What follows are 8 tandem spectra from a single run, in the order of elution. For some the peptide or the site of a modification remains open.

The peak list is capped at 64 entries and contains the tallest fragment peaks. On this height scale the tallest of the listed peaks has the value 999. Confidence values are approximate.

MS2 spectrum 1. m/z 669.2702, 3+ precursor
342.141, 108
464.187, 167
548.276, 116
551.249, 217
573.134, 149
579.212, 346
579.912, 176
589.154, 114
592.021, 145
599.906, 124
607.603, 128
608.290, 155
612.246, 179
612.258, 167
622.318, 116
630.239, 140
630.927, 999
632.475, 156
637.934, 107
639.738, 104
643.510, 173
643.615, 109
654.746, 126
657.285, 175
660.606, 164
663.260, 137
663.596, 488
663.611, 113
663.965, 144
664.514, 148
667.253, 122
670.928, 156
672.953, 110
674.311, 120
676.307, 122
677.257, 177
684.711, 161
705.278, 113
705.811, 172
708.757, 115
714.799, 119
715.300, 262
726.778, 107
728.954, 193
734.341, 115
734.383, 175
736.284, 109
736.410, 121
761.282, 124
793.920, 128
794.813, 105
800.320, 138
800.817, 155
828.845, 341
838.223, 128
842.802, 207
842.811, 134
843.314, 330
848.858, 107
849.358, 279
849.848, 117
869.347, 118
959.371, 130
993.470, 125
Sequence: DGPHGDY[Phospho]RGGEGPGHDFR
ID confidence: 90%
Also possible: none found
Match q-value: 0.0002; Protein match: RNA-binding protein 6 (RBM6, P78332)
Assigned peaks: 630.93 = y(17)+++, 663.60 = precursor-NH3+++, 579.21 = b(6)+, 464.19 = b(5)+, 800.82 = y(14)++ iso1, 800.32 = y(14)++, 663.26 = precursor-H2O+++, 842.81 = b(16)++, 705.28 = y(12)-H2O++, 639.74 = b(12)++

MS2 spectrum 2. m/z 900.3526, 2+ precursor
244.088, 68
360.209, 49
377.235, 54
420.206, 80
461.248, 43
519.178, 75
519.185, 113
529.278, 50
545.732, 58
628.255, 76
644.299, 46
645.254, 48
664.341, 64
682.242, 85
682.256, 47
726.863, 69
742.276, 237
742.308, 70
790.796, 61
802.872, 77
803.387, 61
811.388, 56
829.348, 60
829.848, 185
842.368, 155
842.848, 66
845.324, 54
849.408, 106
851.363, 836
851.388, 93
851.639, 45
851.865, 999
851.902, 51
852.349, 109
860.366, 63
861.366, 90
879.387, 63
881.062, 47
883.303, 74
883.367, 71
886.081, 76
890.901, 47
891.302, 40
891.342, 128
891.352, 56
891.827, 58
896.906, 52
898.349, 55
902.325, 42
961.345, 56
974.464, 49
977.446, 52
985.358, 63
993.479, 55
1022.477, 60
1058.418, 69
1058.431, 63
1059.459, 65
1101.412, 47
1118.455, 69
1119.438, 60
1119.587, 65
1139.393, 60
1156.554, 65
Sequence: TTRTS[Phospho]DVGGYYY[Phospho]EK
ID confidence: 40%
Also possible: TTRT[Phospho]SDVGGYYY[Phospho]EK, 15%; T[Phospho]TRTSDVGGYYY[Phospho]EK, 15%; TT[Phospho]RTSDVGGYYY[Phospho]EK, 15%; none of these, 15%
The fragments leave the site open.
Protein match: Microtubule-associated protein 1B (MAP1B, P46821)
Assigned peaks for the first candidate: 851.87 = precursor-H3PO4++ iso1, 851.36 = precursor-H3PO4++, 742.28 = b(6)+, 891.34 = precursor-H2O++, 519.19 = y(3)+, 682.24 = y(4)+, 1058.42 = y(8)+, 1118.46 = b(10)+, 790.80 = y(12)-NH3++, 891.83 = precursor-NH3++, 898.35 = b(8)+, 845.32 = y(5)+, 529.28 = b(5)-H3PO4+, 1101.41 = b(10)-NH3+, 644.30 = b(6)-H3PO4+, 902.33 = y(6)+

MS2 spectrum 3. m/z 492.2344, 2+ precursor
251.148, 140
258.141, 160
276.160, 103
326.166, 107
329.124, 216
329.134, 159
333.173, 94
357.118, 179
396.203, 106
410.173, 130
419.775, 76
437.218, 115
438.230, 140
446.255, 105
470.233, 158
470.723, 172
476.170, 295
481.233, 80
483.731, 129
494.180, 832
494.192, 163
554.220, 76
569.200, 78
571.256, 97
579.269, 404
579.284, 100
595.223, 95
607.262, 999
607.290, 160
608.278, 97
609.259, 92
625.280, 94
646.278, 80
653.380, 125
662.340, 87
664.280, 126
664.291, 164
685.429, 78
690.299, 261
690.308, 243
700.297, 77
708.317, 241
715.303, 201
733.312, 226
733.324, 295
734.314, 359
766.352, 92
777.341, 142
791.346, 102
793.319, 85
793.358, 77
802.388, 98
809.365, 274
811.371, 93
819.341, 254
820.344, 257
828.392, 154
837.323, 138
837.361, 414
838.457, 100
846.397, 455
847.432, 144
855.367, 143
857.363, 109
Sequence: HLY[Phospho]LTEK
ID confidence: 99%
Also possible: none found
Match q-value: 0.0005; Protein match: E3 ubiquitin-protein ligase UBR4 (UBR4, Q5T4S7)
Assigned peaks: 607.26 = b(4)+, 494.18 = b(3)+, 846.40 = y(6)+, 837.36 = b(6)+, 579.27 = a(4)+, 476.17 = b(3)-H2O+, 690.30 = b(5)-H2O+, 820.34 = b(6)-H2O+ iso1, 819.34 = b(6)-H2O+, 708.32 = b(5)+, 733.31 = y(5)+, 329.12 = LY[Phospho]-CO internal, 715.30 = y(5)-H2O+, 357.12 = LY[Phospho] internal, 258.14 = y(2)-H2O+, 828.39 = y(6)-H2O+, 251.15 = b(2)+, 410.17 = b(6)-H2O++, 276.16 = y(2)+

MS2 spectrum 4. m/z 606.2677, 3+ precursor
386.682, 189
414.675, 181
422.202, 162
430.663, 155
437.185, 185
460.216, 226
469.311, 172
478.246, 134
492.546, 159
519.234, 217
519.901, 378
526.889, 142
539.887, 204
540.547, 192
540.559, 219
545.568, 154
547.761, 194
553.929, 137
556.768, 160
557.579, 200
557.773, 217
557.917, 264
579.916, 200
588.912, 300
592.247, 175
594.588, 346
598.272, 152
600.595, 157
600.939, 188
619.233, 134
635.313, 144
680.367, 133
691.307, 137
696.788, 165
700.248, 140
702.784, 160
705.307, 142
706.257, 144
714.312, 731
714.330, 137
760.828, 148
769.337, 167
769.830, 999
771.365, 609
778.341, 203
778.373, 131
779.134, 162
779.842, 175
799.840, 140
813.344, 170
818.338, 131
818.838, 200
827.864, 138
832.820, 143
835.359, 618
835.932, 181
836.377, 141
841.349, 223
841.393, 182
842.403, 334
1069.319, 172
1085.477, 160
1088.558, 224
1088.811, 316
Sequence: FNQTY[Phospho]QLAHGTAEEK
ID confidence: 99%
Also possible: none found
Protein match: Tubulin--tyrosine ligase-like protein 12 (TTLL12, Q14166)
Assigned peaks: 769.83 = y(13)-NH3++, 714.31 = y(12)++, 835.36 = y(14)++, 771.37 = y(7)+, 842.40 = y(8)+, 778.34 = y(13)++, 592.25 = b(9)++, 769.34 = y(13)-H2O++, 600.60 = precursor-NH3+++, 705.31 = y(12)-H2O++, 478.25 = y(9)++

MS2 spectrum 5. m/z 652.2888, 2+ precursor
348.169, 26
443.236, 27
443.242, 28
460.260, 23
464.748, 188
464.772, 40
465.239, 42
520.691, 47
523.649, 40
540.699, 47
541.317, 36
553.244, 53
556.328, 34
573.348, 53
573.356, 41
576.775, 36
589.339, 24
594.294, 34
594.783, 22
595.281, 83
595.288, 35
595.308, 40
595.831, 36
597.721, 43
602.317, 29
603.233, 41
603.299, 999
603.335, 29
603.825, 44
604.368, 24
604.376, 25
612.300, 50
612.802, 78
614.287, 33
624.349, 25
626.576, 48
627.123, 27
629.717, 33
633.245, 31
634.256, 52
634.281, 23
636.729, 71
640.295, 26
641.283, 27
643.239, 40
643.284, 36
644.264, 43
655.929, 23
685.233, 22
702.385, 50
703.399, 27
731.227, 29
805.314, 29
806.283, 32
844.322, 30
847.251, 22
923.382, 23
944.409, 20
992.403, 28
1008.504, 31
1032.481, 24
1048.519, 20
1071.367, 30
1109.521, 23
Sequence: [Gln->pyro-Glu]-QPS[Phospho]PEEIRER
ID confidence: 90%
Also possible: none found
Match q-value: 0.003; Protein match: Protein PRRC2C (PRRC2C, Q9Y520)
Assigned peaks: 603.30 = precursor-H3PO4++, 464.75 = y(7)++, 573.35 = y(4)+, 702.39 = y(5)+, 643.28 = precursor-H2O++, 556.33 = y(4)-NH3+, 633.25 = b(6)-H3PO4+, 844.32 = b(7)+, 731.23 = b(6)+, 443.24 = y(3)-NH3+, 460.26 = y(3)+

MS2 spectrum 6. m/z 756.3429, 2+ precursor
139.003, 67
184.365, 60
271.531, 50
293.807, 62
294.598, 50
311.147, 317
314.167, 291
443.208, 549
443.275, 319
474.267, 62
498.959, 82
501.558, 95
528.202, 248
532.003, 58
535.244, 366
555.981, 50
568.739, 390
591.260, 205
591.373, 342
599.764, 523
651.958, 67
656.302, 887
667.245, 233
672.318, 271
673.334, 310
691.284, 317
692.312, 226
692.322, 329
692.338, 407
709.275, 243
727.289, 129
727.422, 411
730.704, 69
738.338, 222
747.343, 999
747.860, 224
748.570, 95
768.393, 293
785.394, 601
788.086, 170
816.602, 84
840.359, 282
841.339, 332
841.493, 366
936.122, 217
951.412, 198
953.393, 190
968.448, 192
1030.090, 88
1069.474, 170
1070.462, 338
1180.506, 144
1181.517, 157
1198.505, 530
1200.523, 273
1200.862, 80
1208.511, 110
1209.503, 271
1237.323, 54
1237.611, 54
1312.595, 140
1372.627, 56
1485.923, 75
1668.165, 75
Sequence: EAIETQLAEY[Phospho]HK
ID confidence: 90%
Also possible: none found
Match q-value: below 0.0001; Protein match: Kinetochore protein NDC80 homolog (NDC80, O14777)
Assigned peaks: 747.34 = precursor-H2O++, 656.30 = y(10)++, 785.39 = b(7)+, 443.21 = b(4)+, 1198.51 = y(9)+, 599.76 = y(9)++, 535.24 = y(8)++, 768.39 = b(7)-NH3+, 314.17 = b(3)+, 840.36 = y(6)+, 672.32 = b(6)+, 709.28 = y(5)-H2O+, 951.41 = y(7)-NH3+, 968.45 = b(9)-NH3+, 1069.47 = y(8)+, 1181.52 = y(9)-H2O+ iso1, 1180.51 = y(9)-H2O+, 727.29 = y(5)+

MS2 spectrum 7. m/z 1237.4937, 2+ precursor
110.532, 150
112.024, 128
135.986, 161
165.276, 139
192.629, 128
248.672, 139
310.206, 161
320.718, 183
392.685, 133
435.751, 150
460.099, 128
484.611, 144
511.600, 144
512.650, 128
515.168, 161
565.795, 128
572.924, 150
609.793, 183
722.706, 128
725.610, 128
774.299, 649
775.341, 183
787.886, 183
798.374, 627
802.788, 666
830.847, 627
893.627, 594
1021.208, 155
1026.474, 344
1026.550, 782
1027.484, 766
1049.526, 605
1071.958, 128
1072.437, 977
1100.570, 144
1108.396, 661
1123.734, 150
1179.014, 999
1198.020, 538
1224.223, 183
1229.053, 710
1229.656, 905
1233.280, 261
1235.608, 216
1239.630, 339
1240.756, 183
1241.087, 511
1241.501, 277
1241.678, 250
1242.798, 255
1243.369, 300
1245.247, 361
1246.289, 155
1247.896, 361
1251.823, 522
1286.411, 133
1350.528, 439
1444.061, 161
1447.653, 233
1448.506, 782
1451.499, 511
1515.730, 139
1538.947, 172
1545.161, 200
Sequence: IDFVAHDDIPYSSAGS[Phospho]DDVY[Phospho]K
ID confidence: 10%
Also possible: IDFVAHDDIPY[Phospho]SSAGS[Phospho]DDVYK, 10%; IDFVAHDDIPYSS[Phospho]AGSDDVY[Phospho]K, 10%; IDFVAHDDIPYSS[Phospho]AGS[Phospho]DDVYK, 5%; none of these, 65%
The fragments leave the site open.
Assigned peaks for the first candidate: 1448.51 = y(12)+, 798.37 = b(7)+, 1350.53 = y(12)-H3PO4+, 1026.47 = b(9)+

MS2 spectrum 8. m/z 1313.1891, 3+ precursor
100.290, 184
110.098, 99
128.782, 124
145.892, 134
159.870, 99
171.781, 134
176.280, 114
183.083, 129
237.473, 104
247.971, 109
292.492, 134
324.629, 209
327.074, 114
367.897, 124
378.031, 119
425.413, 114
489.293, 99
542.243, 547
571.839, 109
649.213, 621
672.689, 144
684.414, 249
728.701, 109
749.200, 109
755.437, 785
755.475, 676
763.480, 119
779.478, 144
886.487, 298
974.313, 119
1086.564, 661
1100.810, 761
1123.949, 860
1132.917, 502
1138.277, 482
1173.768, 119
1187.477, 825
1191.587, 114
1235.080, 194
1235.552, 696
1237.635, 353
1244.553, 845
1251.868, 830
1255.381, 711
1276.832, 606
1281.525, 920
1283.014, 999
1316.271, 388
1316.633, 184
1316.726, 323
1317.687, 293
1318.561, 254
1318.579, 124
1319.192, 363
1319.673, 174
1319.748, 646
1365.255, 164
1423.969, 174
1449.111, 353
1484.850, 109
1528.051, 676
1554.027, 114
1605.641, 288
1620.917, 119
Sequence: IDEPSTPY[Phospho]HSM[Oxidation]MGDDEDAC[Carbamidomethyl]SDTEATEAMAPDILAR
ID confidence: 20%
Also possible: IDEPST[Phospho]PYHSM[Oxidation]MGDDEDAC[Carbamidomethyl]SDTEATEAMAPDILAR, 10%; IDEPST[Phospho]PYHSMM[Oxidation]GDDEDAC[Carbamidomethyl]SDTEATEAMAPDILAR, 10%; IDEPS[Phospho]TPYHSM[Oxidation]MGDDEDAC[Carbamidomethyl]SDTEATEAMAPDILAR, 5%; none of these, 55%
The fragments leave the site open.
Assigned peaks for the first candidate: 755.44 = y(7)+, 1086.56 = y(10)+, 542.24 = b(5)+, 886.49 = y(8)+, 684.41 = y(6)+

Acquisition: Species of origin: Homo sapiens. Sample conditions: strain: HEK293T; material: cell lysate; extract: TiO2 phosphopeptide enrichment. Protease used: trypsin.